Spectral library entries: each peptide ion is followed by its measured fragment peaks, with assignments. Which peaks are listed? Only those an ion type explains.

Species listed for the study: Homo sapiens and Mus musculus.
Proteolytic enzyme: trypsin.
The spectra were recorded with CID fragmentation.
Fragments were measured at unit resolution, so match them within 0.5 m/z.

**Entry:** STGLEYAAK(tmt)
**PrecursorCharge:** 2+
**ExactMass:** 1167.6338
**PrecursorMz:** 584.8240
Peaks
246.2 ... 37 b3;
331.2 ... 45 a4;
359.3 ... 126 b4 or y1-NH3;
376.4 ... 749 y1;
377.3 ... 48 y1 13C;
447.3 ... 999 y2;
470.2 ... 73 b5-H2O;
488.1 ... 158 b5;
490.9 ... 63 y7²⁺;
518.3 ... 676 y3;
519.2 ... 65 y3 13C;
575.8 ... 319 p-H2O²⁺;
651.3 ... 208 b6;
681.3 ... 504 y4;
682.4 ... 50 y4 13C;
704.2 ... 223 b7-H2O;
722.3 ... 241 b7;
793.4 ... 167 b8;
810.5 ... 268 y5
Assignment confidence: 99%